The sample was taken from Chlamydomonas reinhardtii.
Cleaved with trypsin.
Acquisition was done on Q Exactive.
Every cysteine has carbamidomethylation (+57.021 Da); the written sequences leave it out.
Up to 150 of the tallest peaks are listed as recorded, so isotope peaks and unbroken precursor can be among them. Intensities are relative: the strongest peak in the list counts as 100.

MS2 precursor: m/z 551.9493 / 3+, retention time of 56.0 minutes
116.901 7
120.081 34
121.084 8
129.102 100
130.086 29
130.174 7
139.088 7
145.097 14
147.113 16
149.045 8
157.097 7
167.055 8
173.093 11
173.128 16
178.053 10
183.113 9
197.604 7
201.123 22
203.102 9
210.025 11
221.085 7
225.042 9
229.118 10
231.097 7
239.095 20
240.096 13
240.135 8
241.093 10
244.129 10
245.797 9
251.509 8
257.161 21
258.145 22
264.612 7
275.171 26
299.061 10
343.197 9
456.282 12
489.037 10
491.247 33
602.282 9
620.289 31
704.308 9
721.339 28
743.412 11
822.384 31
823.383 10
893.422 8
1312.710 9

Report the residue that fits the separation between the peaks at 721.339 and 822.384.
A difference of 101.045 is observed; it matches threonine (T), residue mass 101.048.

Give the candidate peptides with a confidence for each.
LDKVFGTATTESEQK
Estimated probability: 99%

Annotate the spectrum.
| m/z | ion |
|---|---|
| 120.081 | Imm-F |
| 121.084 | Imm-F M+1 |
| 129.102 | y1-H2O |
| 130.086 | y1-NH3 |
| 145.097 | TA-CO internal |
| 147.113 | y1 |
| 173.093 | TA internal |
| 201.123 | a2 |
| 203.102 | TT internal |
| 229.118 | b2 |
| 231.097 | TE internal |
| 244.129 | DK internal |
| 257.161 | y2-H2O |
| 258.145 | y2-NH3 |
| 275.171 | y2 |
| 343.197 | DKV internal |
| 456.282 | b4 |
| 491.247 | y4 |
| 602.282 | y5-H2O |
| 620.289 | y5 |
| 704.308 | y6-NH3 |
| 721.339 | y6 |
| 743.412 | b7-H2O |
| 822.384 | y7 |
| 823.383 | y7 M+1 |
| 893.422 | y8 |

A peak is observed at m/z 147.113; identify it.
m/z 147.113 is y1: the last residue (K), charge 1+.

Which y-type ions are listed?
y1, y2, y4, y5, y6, y7 and y8.

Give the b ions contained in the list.
b2 and b4.